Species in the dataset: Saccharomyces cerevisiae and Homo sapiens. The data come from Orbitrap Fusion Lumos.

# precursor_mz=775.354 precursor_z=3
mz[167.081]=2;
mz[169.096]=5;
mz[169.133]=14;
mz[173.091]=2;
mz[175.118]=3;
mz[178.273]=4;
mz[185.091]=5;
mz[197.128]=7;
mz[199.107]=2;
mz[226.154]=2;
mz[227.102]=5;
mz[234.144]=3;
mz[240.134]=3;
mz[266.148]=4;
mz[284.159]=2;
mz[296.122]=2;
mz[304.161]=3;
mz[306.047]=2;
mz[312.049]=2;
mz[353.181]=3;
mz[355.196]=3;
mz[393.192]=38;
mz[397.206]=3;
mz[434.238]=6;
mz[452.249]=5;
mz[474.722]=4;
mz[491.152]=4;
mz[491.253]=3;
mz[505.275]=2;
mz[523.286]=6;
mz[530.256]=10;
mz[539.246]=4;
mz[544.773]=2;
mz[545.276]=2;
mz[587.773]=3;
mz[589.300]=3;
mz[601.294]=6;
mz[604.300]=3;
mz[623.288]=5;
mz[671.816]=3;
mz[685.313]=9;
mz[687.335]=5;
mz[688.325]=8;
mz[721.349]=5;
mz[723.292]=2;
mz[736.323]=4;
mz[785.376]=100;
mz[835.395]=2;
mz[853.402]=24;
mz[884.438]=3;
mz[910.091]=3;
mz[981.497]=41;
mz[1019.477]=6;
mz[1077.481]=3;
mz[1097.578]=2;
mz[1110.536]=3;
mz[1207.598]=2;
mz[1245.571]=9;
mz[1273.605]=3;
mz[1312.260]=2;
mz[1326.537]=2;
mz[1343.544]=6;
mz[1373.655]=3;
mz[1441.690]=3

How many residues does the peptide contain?
The peptide is 22 residues long.

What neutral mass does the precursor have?
Neutral mass: 2323.040 Da; formula: (m/z − 1.00728) × 3.

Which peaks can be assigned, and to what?
167.081 is PS-H2O internal; 169.096 is b2; 169.133 is PV-CO internal; 173.091 is AT internal; 175.118 is y1; 185.091 is PS internal; 197.128 is PV internal; 199.107 is PE-CO internal; 227.102 is PE internal; 266.148 is b3; 284.159 is PSV internal; 304.161 is y2; 353.181 is b4; 355.196 is APSV internal; 393.192 is y7^2; 434.238 is b5-H2O; 452.249 is b5; 491.152 is PS[Phospho]PE internal; 491.253 is y9^2; 505.275 is b6-H2O; 523.286 is b6; 530.256 is y4; 601.294 is y5; 604.300 is y11^2; 687.335 is y13-H3PO4^2; 688.325 is y6; 721.349 is b8-NH3; 736.323 is y13^2; 785.376 is y7; 835.395 is b9-H2O; 853.402 is b9; 884.438 is y8; 981.497 is y9; 1019.477 is b11-H3PO4; 1110.536 is y10; 1207.598 is y11; 1245.571 is b13-H3PO4; 1343.544 is b13; 1373.655 is y13-H3PO4; 1441.690 is b15-H3PO4

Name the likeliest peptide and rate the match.
PAPSVATNDPS[Phospho]PEPVPSAPEER 0.99

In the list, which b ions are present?
b2, b3, b4, b5, b6, b9 and b13.

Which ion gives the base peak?
m/z 785.376 = y7; the last 7 residues (PSAPEER), charge 1+.